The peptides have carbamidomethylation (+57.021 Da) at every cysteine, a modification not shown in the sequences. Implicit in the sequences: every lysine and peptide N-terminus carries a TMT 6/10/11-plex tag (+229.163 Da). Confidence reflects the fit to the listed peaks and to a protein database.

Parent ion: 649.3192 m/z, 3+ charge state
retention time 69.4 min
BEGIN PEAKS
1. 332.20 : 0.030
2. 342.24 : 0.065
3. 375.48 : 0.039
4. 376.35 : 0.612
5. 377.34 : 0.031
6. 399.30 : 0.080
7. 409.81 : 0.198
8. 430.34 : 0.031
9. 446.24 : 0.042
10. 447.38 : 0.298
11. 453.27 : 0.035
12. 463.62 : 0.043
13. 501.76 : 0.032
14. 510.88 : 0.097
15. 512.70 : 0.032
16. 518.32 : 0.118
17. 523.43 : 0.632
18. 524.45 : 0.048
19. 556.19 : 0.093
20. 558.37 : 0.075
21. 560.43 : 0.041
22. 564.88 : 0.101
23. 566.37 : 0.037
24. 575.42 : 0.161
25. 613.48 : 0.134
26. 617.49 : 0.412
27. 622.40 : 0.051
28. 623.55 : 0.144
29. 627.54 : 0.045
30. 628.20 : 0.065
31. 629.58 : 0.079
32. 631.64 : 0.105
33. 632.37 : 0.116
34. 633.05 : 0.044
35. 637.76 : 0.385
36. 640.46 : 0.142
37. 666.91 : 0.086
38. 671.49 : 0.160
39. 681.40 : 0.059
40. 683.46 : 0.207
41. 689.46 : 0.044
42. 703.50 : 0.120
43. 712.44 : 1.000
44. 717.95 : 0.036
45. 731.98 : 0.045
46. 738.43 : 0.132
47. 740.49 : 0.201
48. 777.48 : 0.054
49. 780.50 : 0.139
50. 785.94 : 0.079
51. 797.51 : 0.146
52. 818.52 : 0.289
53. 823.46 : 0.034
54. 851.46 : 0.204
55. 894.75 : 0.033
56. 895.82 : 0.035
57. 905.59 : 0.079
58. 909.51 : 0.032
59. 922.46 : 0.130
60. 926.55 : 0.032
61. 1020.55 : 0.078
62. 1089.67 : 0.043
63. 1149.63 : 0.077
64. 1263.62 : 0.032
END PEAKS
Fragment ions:
* 376.35 = y1 +K
* 523.43 = y2 +F
* 683.46 = y3 +C
* 342.24 = y3++
* 797.51 = y4 +N
* 399.30 = y4++
* 926.55 = y5 +E
* 564.88 = y7++ +SD
* 823.46 = y11++
* 430.34 = b2 +AE
* 558.37 = b3 +Q
* 671.49 = b4 +L
* 818.52 = b5 +M(ox)
* 409.81 = b5++
* 905.59 = b6 +S
* 453.27 = b6++
* 1020.55 = b7 +D
* 510.88 = b7++
* 1149.63 = b8 +E
* 575.42 = b8++
* 1263.62 = b9 +N
* 632.37 = b9++
* 712.44 = b10++ +C
* 785.94 = b11++ +F
* 780.50 = y4-NH3
* 909.51 = y5-NH3
* 566.37 = b8-H2O++
* 623.55 = b9-H2O++
* 703.50 = b10-H2O++
* 377.34 = y1 isotope
* 524.45 = y2 isotope
Match: AEQLM(ox)SDENCFK (confidence 0.99)
Mods: oxidation on M5 | Elemental formula: C76[13C]8H134N18[15N]2O28S2 | Monoisotopic mass: 1944.9327 Da | Precursor mass error: +1.6 ppm | Matched intensity: 60% | Cleavages seen: 11 of 11 | From protein: Paired amphipathic helix protein Sin3a (SIN3A, Q96ST3) | Taxon: Homo sapiens | Measured neutral mass: 1944.936 Da

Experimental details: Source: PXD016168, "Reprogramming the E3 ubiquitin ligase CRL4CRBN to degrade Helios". The sample originates from Homo sapiens. Recorded for this sample: run type: fraction series; strain: Jurkat; material: cells; health: T-cell acute lymphoblastic leukemia cell line; time: 4 hours; tmt channels: vehicle (DMSO) x3, ALV1 1 µM, ALV2 1 µM; fraction: 19. The protein sample was treated with trypsin for digestion. For these measurements the instrument was Orbitrap Fusion Lumos and fragmentation was done by CID. Fragment masses are of low resolution, good to about 0.5 m/z.